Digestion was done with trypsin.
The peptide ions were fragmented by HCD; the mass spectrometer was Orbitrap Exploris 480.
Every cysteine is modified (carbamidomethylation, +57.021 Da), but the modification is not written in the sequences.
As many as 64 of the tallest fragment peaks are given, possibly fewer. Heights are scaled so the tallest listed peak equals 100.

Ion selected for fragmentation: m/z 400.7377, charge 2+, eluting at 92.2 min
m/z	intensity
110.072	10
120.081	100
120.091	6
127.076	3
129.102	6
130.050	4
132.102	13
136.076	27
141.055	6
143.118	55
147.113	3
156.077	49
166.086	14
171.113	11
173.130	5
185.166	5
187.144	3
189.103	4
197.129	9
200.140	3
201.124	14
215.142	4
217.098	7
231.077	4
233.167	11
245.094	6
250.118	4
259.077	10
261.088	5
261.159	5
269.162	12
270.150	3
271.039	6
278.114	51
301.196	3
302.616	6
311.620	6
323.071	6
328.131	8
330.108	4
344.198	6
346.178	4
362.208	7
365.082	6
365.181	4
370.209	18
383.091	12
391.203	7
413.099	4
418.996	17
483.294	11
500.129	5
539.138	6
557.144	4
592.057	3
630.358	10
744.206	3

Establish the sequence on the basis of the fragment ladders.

Precursor record: m/z 400.7377 | charge 2+ | neutral mass 799.461 Da.

y-ion series, C-terminus onward, starting at 19.018 (water plus a proton):
y1 156.077: +137.059 = H
y2 269.162: +113.085 = L/I
y3 370.209: +101.047 = T
y4 483.294: +113.085 = L/I
y5 630.358: +147.064 = F
Mass difference, last y ion to MH+: 170.11 = a gap, perhaps A + V, or G + L/I

The steps fix [170.11 Da]FLTLH, where a mass stands for residues that they leave open. Each L may be isoleucine.

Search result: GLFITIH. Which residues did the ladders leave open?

Gap 170.11 -> GL (170.106)
Its calculated mass is 799.459 Da, and the precursor gives 799.461.

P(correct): 0.95
Ions assigned:
* 156.077 = y1
* 269.162 = y2
* 370.209 = y3
* 483.294 = y4
* 630.358 = y5
* 171.113 = b2
* 143.118 = a2
* 187.144 = internal IT-CO
* 197.129 = internal IT-H2O
* 215.142 = internal IT
* 233.167 = internal LF-CO
* 261.159 = internal LF
* 344.198 = internal FIT-H2O
* 362.208 = internal FIT
* 110.072 = imm H
* 120.081 = imm F